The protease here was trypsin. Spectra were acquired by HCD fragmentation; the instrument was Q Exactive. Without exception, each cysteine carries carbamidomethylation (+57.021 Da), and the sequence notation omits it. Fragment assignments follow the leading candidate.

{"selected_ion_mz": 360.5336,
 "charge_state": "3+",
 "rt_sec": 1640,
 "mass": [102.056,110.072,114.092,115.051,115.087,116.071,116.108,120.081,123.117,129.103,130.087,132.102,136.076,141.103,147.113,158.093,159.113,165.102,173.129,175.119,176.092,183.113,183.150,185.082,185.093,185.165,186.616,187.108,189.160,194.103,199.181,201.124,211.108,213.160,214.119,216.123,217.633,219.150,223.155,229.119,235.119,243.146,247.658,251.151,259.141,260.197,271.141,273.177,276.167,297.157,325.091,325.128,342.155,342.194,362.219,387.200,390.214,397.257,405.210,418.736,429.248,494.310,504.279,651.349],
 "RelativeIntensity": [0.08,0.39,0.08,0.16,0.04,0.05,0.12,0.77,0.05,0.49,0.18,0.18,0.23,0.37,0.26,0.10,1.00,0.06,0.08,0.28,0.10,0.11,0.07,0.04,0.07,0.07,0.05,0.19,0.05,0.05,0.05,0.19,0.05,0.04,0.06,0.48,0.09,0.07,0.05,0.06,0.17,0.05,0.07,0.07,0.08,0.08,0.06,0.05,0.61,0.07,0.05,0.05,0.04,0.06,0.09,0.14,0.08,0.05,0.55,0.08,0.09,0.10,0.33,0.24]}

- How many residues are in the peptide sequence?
  A total of 8 residues.

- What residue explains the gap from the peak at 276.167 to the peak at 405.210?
  Delta = 129.043; match: glutamate (E) (residue mass 129.043).

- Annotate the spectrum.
  175.119 (y1); 276.167 (y2); 405.210 (y3); 504.279 (y4); 651.349 (y5); 187.108 (b2); 429.248 (b3); 158.093 (y1-NH3); 259.141 (y2-NH3); 387.200 (y3-H2O); 194.103 (y3-H2O++); 159.113 (a2); 201.124 (internal-VE-CO); 211.108 (internal-VE-H2O); 229.119 (internal-VE); 362.219 (internal-K(+114.04)F-CO); 390.214 (internal-K(+114.04)F); 102.056 (imm. E); 120.081 (imm. F)

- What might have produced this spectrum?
  SVK(+114.04)FVETR - 99%

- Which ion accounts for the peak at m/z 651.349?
  m/z 651.349 is assigned as y5, that is, the last 5 residues (FVETR), charge 1+.

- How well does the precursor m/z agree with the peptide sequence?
  Taking 360.5330 as the calculated m/z, the error equals +1.7 ppm.